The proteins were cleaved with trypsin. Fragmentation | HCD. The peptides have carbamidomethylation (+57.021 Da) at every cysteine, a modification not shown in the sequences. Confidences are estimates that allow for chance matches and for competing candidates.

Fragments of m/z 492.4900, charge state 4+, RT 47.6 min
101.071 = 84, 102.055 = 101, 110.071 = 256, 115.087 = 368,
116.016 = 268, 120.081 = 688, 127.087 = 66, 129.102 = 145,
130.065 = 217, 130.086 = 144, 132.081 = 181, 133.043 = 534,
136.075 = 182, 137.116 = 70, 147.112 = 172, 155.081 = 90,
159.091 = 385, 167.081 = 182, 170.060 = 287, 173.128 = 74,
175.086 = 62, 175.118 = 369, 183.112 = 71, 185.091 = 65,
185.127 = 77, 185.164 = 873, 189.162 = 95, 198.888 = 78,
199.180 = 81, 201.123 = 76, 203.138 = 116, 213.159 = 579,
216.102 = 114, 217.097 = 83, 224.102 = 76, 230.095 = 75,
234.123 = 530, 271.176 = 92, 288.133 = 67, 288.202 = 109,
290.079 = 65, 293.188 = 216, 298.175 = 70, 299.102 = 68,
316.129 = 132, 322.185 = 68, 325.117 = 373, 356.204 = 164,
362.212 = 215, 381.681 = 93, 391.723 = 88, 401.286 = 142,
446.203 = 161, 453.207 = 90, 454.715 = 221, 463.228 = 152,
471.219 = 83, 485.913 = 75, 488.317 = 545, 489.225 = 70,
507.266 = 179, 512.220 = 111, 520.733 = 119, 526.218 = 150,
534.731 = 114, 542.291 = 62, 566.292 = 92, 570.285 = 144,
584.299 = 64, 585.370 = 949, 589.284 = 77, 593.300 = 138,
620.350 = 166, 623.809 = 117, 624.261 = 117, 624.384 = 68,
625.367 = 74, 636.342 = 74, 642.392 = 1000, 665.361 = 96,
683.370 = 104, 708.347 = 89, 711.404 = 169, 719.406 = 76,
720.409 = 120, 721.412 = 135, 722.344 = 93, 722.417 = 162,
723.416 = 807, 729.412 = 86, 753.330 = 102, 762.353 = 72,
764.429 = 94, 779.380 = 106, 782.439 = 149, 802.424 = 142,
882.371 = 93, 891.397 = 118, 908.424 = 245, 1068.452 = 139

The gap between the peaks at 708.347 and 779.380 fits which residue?
The spacing of 71.033 matches alanine (A), whose residue mass is 71.037.

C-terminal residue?
Arginine [R].

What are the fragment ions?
{"imm. E": 102.055, "imm. H": 110.071, "imm. C(cam)": 133.043, "imm. W": 159.091, "y1": 175.118, "y2-NH3": 271.176, "a2": 288.133, "y2": 288.202, "y5²⁺": 293.188, "internal PSL": 298.175, "b2": 316.129, "internal ALH": 322.185, "y3": 401.286, "b8²⁺": 454.715, "y4": 488.317, "b9²⁺": 534.731, "y5": 585.370, "y6-H2O": 624.384, "y6-NH3": 625.367, "y6": 642.392, "b6": 708.347, "b7": 779.380, "y7": 802.424, "b8": 908.424, "b9": 1068.452}

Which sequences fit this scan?
#1 WEALHAAECPCGPSLIR - fairly confident

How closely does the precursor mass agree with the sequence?
The calculated m/z is 492.4870, so the error is +6.1 ppm.